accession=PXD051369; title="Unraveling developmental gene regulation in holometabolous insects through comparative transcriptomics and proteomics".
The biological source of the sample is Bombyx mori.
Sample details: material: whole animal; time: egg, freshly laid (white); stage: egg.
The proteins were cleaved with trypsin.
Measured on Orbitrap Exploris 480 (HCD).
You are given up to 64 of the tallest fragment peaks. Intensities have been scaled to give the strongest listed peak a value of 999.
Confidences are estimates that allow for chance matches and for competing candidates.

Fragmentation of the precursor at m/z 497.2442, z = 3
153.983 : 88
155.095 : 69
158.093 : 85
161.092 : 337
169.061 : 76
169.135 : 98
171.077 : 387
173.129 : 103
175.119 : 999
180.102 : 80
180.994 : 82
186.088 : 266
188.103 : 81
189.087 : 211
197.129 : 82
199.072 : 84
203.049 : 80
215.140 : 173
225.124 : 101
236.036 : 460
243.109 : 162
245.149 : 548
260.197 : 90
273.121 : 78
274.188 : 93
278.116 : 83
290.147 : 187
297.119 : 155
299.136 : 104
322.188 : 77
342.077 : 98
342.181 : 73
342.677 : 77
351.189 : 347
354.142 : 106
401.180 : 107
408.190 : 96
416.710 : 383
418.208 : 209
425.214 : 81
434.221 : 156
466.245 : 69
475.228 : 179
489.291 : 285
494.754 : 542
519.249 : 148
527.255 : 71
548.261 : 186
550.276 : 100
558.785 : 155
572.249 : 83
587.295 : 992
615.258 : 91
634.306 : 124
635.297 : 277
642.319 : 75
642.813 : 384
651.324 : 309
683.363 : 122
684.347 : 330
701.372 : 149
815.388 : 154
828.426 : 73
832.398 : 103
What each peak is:
mz,ion
175.12,y1
489.29,y4
245.15,y4++
701.37,y6
351.19,y6++
416.71,y7++
466.25,y8++
494.75,y9++
558.79,y10++
587.30,y11++
651.32,y12++
189.09,b2
158.09,y1-NH3
683.36,y6-H2O
684.35,y6-NH3
342.18,y6-H2O++
342.68,y6-NH3++
815.39,y7-NH3
550.28,y10-NH3++
642.32,y12-H2O++
642.81,y12-NH3++
171.08,b2-H2O
299.14,b3-H2O
161.09,a2
186.09,int QG
243.11,int GQG
527.26,int PDGTR
Likeliest peptide: STQGQGVMPDGTRR
Match confidence: almost certain
Next best: none close
Molecular formula: C58H100N22O22S
Share of listed intensity explained: 63%
Backbone bonds with an ion: 9 of 13
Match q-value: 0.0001
Precursor neutral mass: 1488.711 Da
Residues whose order the peaks leave open: S1-T2, P9-D10, G11-R13